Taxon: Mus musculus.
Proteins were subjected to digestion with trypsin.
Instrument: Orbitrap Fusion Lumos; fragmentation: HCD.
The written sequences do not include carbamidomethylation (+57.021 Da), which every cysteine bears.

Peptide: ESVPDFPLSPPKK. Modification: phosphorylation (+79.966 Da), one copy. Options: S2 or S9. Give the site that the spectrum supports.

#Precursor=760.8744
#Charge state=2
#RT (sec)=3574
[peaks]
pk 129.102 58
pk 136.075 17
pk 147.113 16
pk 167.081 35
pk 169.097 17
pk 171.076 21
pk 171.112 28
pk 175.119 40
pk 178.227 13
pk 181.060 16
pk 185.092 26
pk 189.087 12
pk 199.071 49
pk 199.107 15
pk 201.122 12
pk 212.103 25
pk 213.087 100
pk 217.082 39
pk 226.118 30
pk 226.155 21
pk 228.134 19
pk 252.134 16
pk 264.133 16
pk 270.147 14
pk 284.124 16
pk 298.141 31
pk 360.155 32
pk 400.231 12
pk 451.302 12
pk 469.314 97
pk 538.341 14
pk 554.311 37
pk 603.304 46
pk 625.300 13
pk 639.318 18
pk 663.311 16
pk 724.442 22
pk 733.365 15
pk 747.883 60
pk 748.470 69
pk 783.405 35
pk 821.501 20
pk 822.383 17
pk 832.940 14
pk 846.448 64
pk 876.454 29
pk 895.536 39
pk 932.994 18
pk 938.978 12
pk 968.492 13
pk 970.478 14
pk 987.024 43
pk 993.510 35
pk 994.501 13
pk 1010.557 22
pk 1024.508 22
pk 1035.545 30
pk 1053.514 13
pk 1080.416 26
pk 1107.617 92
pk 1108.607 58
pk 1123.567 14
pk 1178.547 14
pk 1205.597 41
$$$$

The assignment to S9 agrees with y(10)++ at 603.304, y(7) at 846.448 and y(10) at 1205.597, while the assignment to S2 does not. The answer is S9, corresponding to ESVPDFPLS(+79.97)PPKK.

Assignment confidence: 0.99
Peak labels: y(1) 147.11; y(4) 469.31; y(7) 846.45; y(8) 993.51; y(10) 1205.60; y(10)++ 603.30; b(2) 217.08; y(1)-H2O 129.10; y(4)-H2O 451.30; y(7)-H3PO4 748.47; y(8)-H3PO4 895.54; y(10)-H3PO4 1107.62; y(10)-H3PO4++ 554.31; b(2)-H2O 199.07; b(3)-H2O 298.14; a(2) 189.09; int PDF 360.16